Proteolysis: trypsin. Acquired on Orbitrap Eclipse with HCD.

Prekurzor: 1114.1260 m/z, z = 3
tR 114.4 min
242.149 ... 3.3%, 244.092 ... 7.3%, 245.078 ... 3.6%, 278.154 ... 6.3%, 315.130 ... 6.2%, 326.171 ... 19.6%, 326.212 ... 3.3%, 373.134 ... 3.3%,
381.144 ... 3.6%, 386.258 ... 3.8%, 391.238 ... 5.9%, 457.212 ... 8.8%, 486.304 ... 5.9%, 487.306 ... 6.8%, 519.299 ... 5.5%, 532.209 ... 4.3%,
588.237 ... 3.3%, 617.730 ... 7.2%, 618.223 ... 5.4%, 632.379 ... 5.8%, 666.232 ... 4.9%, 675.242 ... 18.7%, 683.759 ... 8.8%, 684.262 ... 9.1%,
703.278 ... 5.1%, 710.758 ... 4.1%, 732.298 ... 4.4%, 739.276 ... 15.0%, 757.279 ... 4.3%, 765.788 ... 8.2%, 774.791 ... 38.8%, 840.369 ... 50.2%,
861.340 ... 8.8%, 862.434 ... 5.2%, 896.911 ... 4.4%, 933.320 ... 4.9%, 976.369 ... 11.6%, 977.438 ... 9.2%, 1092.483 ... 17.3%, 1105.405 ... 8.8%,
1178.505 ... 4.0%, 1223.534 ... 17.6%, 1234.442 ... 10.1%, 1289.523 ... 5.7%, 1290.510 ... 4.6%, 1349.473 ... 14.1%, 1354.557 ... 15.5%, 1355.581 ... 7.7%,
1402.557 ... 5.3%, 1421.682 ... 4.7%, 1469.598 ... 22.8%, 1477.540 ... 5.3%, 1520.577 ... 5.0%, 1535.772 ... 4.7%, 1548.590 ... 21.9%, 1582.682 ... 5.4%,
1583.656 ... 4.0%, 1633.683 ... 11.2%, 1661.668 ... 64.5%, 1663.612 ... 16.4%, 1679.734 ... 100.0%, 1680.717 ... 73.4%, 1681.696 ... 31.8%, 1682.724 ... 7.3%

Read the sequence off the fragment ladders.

Precursor m/z = 1114.1260, charge = 3+, neutral mass = 3339.356 Da.

Here is the y series, read from the C-terminus and starting from water plus a proton (19.018):
y2 278.154: +259.136 = a gap, perhaps K + M
y3 391.238: +113.084 = L/I
y4 519.299: +128.061 = Q
y5 632.379: +113.080 = L/I
y7 862.434: +230.055 = a gap consistent with D + D
y9 1092.483: +230.049 = a gap consistent with D + D
y10 1223.534: +131.051 = M
y11 1354.557: +131.023 = M
y12 1469.598: +115.041 = D
y13 1582.682: +113.084 = L/I
y14 1679.734: +97.052 = P
Interval from the last y ion to the full peptide (MH+): 1660.63 = a stretch of undetermined residues

b-ion ladder, read starting at the N-terminus, from a single proton (1.007):
b? 732.298: +731.291 = a stretch of undetermined residues
b? 861.340: +129.042 = E
b? 976.369: +115.029 = D
b? 1105.405: +129.036 = E
b? 1234.442: +129.037 = E
b? 1349.473: +115.031 = D
b? 1477.540: +128.067 = Q
b? 1548.590: +71.050 = A
b? 1661.668: +113.078 = L/I

Result: [731.291]EDEEDQALPLDMM[230.049][230.055]LQL[259.136], incomplete where a mass is shown. Any L could be I.

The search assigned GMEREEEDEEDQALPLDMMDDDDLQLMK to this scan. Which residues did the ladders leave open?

GMEREE accounts for the 731.291 gap (calc. 731.291).
DD accounts for the 230.049 gap (calc. 230.054).
DD accounts for the 230.055 gap (calc. 230.054).
MK accounts for the 259.136 gap (calc. 259.135).
Its calculated mass is 3339.377 Da, and the precursor gives 3339.356.

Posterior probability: 0.99
Fragment matches: int LQ (242.149); int DQ (244.092); int ED (245.078); y2 (278.154); int DQA (315.130); int PLD (326.171); int EDQ (373.134); y3 (391.238); int PLDM (457.212); y4 (519.299); b10 2+ (617.730); y5 (632.379); b11-H2O 2+ (666.232); b11 2+ (675.242); int PLDMMD (703.278); b6 (732.298); b12 2+ (739.276); b13-H2O 2+ (765.788); b13 2+ (774.791); y14 2+ (840.369); b7 (861.340); y7 (862.434); y15 2+ (896.911); b8 (976.369); y9 (1092.483); b9 (1105.405); y10 (1223.534); b10 (1234.442); b11 (1349.473); y11 (1354.557); b24-H2O 2+ (1402.557); y12 (1469.598); b12 (1477.540); a13 (1520.577); b13 (1548.590); y13 (1582.682); y27-NH3 2+ (1633.683); b14 (1661.668); y14 (1679.734)